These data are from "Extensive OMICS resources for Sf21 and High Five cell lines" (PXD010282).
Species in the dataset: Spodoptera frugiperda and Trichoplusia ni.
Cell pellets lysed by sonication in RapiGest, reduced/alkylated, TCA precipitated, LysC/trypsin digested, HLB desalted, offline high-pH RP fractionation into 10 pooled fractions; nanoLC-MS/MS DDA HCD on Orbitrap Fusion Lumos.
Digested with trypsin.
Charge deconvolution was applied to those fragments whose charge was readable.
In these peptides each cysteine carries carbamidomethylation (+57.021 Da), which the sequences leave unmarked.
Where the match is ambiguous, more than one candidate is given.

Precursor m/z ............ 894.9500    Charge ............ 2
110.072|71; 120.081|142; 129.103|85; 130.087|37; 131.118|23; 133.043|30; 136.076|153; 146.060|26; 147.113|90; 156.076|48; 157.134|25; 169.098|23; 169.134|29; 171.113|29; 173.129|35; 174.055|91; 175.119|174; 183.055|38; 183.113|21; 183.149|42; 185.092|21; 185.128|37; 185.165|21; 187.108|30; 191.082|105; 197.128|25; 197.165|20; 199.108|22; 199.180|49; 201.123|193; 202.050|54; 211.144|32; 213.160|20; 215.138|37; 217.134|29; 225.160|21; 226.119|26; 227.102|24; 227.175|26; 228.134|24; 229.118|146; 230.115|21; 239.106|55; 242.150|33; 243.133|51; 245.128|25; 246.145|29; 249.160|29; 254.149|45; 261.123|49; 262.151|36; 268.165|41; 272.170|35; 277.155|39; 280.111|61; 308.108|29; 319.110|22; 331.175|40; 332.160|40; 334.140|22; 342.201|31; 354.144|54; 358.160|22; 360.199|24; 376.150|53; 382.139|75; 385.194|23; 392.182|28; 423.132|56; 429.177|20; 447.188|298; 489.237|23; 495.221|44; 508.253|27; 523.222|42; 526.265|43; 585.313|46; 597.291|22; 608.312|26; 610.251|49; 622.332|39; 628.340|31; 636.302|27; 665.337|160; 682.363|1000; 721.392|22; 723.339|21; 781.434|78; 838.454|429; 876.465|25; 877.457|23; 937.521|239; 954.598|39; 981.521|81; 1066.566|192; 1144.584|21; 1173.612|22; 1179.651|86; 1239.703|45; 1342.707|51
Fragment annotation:
175.119,y1
360.199,y3
585.313,y5
682.363,y6
781.434,y7
838.454,y8
937.521,y9
1066.566,y10
1179.651,y11
1342.707,y12
229.118,b2
447.188,b3
610.251,b4
723.339,b5
665.337,y6-NH3
429.177,b3-H2O
201.123,a2
169.134,int(VP-CO)
197.128,int(VP)
215.138,int(LE-CO)
226.119,int(PQ)
243.133,int(LE)
249.160,int(YL-CO)
254.149,int(GVP)
277.155,int(YL)
332.160,int(LW[+31.9898])
342.201,int(LEV)
354.144,int(W[+31.9898]Y-CO)
382.139,int(W[+31.9898]Y)
495.221,int(LW[+31.9898]Y)
508.253,int(PPQAN)
608.312,int(LW[+31.9898]YL)
136.076,immonium Y
Proposed peptides:
#1 DLW[+31.9898]YLEVGVPPQANR	90%
Formula: C81H121N21O25 | Share of listed intensity explained: 60% | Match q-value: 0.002 | Neutral mass: 1787.885 Da | Order taken from the database: D1-L2, P11-Q12, A13-N14